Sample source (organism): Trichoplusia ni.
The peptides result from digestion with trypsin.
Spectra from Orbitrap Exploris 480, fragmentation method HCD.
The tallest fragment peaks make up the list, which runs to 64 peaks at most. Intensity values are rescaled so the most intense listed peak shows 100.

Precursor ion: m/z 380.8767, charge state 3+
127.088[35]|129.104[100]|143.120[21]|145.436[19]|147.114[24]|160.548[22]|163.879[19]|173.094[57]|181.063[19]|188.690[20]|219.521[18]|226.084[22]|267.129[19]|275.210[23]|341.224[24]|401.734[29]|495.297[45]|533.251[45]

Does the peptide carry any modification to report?
Yes, specifically cyclisation to pyroglutamate on the N-terminus.

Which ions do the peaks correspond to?
129.104 [y1-H2O]; 147.114 [y1]; 226.084 [b2]; 267.129 [b5 2+]; 275.210 [y2]; 401.734 [y7 2+]; 495.297 [y4]; 533.251 [b5]

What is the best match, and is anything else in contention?
[Gln->pyro-Glu]-QNLHGIGYKK (prob. 99%)

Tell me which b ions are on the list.
b2 and b5.